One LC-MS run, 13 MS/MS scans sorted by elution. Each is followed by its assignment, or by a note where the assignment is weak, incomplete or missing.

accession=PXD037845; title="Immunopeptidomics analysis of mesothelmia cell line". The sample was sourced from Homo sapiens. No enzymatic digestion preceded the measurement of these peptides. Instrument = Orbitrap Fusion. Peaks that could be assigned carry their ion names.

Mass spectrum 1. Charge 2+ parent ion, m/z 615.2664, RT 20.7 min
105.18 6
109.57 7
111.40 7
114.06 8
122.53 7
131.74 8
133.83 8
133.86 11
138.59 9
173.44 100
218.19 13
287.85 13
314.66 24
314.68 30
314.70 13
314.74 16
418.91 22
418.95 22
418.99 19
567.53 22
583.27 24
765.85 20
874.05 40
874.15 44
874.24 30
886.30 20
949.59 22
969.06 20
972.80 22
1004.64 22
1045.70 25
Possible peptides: unidentified

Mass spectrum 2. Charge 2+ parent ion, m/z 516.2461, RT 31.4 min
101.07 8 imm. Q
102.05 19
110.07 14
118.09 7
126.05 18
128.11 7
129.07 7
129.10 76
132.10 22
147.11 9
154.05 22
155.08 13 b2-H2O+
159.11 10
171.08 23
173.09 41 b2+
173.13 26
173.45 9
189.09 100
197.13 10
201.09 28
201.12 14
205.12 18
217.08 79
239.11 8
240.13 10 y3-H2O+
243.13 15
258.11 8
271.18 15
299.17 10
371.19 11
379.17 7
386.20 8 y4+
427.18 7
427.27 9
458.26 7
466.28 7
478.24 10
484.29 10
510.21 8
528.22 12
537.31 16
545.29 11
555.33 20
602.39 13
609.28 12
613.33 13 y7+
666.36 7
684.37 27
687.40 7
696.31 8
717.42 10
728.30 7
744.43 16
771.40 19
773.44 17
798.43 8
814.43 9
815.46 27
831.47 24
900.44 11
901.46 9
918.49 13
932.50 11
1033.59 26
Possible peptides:
  TAMDGLGQAPA (40%)
  AEMGTHTVSV (15%)
The fragments do not clearly separate these candidates.

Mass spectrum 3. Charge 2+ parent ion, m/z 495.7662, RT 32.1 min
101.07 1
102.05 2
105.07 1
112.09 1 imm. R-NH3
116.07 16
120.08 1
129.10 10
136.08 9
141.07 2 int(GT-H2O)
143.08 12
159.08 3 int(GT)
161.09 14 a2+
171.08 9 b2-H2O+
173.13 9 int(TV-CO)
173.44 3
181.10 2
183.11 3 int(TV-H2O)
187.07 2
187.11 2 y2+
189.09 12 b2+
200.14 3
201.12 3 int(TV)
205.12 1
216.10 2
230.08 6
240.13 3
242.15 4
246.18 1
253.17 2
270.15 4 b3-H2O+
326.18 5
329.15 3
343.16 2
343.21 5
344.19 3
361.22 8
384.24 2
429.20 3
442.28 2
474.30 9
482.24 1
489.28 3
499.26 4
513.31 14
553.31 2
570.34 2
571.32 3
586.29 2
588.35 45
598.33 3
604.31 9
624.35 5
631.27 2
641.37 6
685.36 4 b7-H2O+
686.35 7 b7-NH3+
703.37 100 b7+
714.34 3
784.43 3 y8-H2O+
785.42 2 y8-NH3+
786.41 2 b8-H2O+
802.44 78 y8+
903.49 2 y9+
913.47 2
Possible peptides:
  STVGTTRTPA (90%)
Formula: C40H71N13O16 | Cleavages seen: 4 of 9 | Organism: Homo sapiens

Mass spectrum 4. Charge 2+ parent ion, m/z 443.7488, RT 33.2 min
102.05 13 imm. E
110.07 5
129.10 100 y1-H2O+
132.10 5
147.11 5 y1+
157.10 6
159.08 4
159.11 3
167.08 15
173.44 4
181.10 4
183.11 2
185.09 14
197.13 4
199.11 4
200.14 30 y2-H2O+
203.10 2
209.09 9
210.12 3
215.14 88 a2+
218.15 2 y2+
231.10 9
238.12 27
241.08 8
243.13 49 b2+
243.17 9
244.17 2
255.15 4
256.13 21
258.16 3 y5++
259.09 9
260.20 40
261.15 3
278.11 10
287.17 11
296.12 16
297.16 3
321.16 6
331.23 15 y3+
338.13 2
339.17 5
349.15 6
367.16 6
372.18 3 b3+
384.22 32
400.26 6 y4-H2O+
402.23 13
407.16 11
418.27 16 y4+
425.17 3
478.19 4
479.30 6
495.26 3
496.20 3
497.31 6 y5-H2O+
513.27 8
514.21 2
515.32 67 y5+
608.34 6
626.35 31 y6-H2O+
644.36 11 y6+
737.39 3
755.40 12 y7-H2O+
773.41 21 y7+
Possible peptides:
  LEEPSIAK (55%)
  IEEPSAKI (30%)
The fragments do not clearly separate these candidates.

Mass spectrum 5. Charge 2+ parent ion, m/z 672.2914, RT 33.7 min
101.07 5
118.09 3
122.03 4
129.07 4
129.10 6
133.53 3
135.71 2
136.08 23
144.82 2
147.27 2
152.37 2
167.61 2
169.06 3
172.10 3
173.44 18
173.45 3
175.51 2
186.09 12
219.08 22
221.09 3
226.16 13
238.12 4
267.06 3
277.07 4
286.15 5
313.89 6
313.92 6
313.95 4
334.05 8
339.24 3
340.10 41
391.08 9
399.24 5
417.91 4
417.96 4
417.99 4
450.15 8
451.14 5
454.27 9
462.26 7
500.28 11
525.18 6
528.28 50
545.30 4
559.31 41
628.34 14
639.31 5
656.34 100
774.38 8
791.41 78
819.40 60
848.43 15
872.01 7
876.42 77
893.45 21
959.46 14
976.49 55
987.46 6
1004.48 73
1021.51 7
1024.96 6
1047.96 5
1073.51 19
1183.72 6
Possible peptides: no reliable match

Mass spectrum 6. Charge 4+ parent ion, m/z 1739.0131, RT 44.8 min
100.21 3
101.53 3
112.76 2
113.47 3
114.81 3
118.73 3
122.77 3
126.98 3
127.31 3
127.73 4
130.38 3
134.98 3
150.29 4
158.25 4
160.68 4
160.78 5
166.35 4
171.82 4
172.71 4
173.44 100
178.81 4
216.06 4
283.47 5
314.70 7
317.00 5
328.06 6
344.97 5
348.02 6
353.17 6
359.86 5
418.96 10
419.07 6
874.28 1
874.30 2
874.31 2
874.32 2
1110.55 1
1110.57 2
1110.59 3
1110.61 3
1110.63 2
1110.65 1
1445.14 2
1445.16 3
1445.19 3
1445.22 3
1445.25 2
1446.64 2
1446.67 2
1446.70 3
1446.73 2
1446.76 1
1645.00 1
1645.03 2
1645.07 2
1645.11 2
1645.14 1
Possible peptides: unidentified

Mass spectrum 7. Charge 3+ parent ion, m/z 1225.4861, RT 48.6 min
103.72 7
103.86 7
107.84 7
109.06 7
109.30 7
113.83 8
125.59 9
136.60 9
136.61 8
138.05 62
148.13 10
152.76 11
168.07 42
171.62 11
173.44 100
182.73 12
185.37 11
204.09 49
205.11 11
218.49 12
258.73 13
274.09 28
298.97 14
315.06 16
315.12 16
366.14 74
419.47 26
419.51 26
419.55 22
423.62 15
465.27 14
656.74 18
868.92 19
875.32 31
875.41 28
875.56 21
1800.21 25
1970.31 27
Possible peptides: unidentified

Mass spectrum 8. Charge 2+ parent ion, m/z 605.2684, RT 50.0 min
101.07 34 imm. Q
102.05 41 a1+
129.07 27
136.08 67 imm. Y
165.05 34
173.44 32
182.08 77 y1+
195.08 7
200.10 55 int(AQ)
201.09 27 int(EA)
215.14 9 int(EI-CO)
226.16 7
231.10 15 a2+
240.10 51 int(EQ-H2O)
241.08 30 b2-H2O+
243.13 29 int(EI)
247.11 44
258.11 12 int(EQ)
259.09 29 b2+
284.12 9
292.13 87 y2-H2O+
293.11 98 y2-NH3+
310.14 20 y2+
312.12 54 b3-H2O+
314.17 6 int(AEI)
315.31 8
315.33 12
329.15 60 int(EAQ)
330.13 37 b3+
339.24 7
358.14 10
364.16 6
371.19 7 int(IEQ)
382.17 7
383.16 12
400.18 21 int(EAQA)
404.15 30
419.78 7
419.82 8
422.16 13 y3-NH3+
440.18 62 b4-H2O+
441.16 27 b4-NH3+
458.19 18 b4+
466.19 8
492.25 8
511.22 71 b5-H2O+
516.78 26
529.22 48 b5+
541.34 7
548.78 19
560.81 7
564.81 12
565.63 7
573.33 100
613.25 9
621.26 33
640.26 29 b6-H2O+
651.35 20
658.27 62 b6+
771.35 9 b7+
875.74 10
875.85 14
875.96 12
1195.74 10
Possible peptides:
  EEAQAEIEQY (99%)
Formula: C51H76N12O22 | Cleavages seen: 8 of 9 | Organism: Homo sapiens

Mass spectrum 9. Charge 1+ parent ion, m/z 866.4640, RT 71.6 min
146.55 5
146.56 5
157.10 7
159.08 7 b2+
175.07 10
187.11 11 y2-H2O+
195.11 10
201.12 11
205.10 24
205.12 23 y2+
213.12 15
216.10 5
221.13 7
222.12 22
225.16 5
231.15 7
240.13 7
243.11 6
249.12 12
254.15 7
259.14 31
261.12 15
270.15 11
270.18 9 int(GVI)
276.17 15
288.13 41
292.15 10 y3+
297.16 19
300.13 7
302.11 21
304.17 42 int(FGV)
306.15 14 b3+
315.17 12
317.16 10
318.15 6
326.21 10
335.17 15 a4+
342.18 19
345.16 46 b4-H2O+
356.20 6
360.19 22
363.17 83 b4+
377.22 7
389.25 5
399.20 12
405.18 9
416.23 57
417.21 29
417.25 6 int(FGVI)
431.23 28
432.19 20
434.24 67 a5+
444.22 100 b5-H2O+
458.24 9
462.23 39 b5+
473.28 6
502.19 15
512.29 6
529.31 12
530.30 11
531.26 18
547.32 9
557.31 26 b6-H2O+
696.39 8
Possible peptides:
  GTFGVISSV (95%)
Formula: C39H63N9O13 | Cleavages seen: 6 of 8 | Organism: Homo sapiens

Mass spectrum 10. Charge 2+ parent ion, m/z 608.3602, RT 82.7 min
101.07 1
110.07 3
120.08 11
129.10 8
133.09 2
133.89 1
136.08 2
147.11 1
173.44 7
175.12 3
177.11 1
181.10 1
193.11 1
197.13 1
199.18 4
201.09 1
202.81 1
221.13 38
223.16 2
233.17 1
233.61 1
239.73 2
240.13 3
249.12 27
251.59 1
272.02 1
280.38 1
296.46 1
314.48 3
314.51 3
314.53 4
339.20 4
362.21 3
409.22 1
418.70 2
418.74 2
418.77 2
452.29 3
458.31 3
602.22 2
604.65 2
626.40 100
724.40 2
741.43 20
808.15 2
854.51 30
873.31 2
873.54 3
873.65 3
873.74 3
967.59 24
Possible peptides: not identified

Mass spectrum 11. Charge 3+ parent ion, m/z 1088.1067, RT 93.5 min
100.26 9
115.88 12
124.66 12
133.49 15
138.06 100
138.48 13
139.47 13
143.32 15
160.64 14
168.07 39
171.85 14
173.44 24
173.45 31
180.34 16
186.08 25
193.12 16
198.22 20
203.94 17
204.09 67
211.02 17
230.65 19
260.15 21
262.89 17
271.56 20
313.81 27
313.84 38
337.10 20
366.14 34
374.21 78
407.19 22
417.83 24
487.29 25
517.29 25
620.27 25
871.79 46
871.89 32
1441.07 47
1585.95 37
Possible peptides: unidentified

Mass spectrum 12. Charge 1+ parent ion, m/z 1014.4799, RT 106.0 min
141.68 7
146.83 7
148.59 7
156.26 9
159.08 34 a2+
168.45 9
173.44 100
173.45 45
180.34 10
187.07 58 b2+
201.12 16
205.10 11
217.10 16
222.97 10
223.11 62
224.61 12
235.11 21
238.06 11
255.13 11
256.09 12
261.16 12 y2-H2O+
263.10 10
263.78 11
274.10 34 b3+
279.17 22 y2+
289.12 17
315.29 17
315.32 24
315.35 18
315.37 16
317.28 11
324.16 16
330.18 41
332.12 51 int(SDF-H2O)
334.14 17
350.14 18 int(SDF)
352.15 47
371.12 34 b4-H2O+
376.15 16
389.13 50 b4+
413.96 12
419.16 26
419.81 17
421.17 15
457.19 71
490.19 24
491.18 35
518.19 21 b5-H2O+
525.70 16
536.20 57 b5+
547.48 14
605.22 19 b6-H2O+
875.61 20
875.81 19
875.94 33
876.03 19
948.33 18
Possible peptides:
  GESDFSLFL (95%)
Formula: C47H67N9O16 | Cleavages seen: 5 of 8 | Organism: Homo sapiens

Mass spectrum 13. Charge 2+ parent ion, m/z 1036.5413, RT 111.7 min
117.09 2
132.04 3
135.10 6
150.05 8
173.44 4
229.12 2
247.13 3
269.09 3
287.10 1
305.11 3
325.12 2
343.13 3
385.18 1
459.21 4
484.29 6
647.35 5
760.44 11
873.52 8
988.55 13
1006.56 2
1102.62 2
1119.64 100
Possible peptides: no reliable match